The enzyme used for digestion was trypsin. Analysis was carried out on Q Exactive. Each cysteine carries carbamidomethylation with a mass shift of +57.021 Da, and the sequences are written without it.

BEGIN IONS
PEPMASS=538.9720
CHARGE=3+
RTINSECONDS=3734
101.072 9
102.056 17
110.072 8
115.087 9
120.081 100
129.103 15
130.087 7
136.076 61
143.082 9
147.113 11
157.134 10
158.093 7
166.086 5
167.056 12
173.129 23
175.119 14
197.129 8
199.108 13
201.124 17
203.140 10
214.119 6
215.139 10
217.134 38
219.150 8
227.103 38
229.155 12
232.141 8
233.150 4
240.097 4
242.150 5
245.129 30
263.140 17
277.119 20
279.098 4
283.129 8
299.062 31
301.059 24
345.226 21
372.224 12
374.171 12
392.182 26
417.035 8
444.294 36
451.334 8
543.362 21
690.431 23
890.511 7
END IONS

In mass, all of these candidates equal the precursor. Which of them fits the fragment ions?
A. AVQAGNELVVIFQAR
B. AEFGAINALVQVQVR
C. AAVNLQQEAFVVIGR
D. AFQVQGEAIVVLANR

The answer is C. The counts of b and y ions that match are 1 for A, 1 for B, 9 for C and 1 for D.

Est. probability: 0.99
Fragment matches: 101.072 imm Q, 102.056 imm E, 115.087 a2, 120.081 imm F, 143.082 b2, 158.093 y1-NH3, 175.119 y1, 232.141 y2, 242.150 b3, 345.226 y3, 444.294 y4, 543.362 y5, 690.431 y6, 890.511 y8